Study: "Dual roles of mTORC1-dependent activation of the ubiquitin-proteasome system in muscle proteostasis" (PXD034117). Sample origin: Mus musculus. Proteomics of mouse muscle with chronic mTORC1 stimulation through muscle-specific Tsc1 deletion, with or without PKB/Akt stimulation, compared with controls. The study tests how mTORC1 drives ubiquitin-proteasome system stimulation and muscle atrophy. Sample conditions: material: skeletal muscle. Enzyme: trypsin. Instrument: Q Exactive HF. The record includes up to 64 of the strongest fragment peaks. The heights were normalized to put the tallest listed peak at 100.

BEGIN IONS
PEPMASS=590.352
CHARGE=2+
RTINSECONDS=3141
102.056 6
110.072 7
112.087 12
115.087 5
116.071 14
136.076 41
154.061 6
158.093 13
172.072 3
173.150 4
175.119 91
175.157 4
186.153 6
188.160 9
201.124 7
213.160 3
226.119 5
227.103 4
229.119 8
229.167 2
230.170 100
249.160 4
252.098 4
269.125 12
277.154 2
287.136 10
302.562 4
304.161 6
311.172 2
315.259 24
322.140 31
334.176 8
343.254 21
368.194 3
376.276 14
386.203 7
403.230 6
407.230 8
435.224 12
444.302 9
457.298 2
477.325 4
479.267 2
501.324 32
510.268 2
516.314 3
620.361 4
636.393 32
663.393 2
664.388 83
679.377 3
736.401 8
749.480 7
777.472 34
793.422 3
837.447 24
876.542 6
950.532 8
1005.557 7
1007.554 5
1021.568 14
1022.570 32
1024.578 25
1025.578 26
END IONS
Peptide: [TMT6plex]-ITGYIVER (0.99)
Calculated monoisotopic mass: 1178.6862 Da
Explained intensity: 72%
Bonds covered: 7 of 7
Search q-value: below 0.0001
Measured neutral mass: 1178.689 Da
Residues the ladder does not order: none
Annotated peaks:
175.119,y1
304.161,y2
403.230,y3
516.314,y4
679.377,y5
736.401,y6
837.447,y7
343.254,b1
444.302,b2
501.324,b3
664.388,b4
777.472,b5
876.542,b6
158.093,y1-NH3
287.136,y2-NH3
386.203,y3-NH3
315.259,a1
636.393,a4
749.480,a5
201.124,VE-CO internal
213.160,IV internal
229.119,VE internal
249.160,YI-CO internal
277.154,YI internal
322.140,TGY internal
334.176,GYI internal
435.224,TGYI internal
102.056,imm E
112.087,imm R-NH3
136.076,imm Y
230.170,intact tag